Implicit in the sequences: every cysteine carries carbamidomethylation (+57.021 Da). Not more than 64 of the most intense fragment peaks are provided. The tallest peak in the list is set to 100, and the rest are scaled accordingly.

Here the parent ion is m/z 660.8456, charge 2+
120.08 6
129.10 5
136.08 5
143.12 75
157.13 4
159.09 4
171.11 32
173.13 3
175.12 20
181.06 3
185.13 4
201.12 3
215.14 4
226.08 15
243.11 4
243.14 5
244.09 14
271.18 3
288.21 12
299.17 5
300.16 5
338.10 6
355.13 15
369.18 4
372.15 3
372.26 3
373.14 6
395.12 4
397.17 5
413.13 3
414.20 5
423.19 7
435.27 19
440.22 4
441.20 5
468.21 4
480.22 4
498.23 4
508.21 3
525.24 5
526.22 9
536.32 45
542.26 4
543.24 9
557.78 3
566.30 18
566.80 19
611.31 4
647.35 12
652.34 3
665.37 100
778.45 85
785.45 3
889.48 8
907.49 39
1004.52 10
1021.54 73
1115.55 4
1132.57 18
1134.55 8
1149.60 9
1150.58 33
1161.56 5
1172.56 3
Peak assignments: [(175.12, "y1 +R"), (288.21, "y2 +L"), (435.27, "y3 +F"), (536.32, "y4 +T"), (665.37, "y5 +E"), (778.45, "y6 +I"), (907.49, "y7 +E"), (1021.54, "y8 +N"), (1150.58, "y9 +Q(+0.98)"), (171.11, "b2 +GI"), (300.16, "b3 +Q(+0.98)"), (414.20, "b4 +N"), (543.24, "b5 +E"), (271.18, "y2-NH3"), (647.35, "y5-H2O"), (889.48, "y7-H2O"), (1004.52, "y8-NH3"), (1132.57, "y9-H2O"), (397.17, "b4-NH3"), (525.24, "b5-H2O"), (526.22, "b5-NH3"), (143.12, "a2"), (652.34, "p-NH3++"), (215.14, "internal-IQ(+0.98)-CO"), (243.14, "internal-IQ(+0.98)"), (244.09, "internal-Q(+0.98)N"), (355.13, "internal-Q(+0.98)NE-H2O"), (373.14, "internal-Q(+0.98)NE"), (120.08, "imm(F)")]
Candidate sequences:
1. GIQ(+0.98)NEIETFLR [very high]
PTMs: deamidation on Q3
Formula: C58H93N15O20
Matched intensity: 78%
Neutral mass: 1319.677 Da

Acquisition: The sample analysed here came from Homo sapiens. The digesting enzyme was trypsin. MS/MS fragmentation: HCD.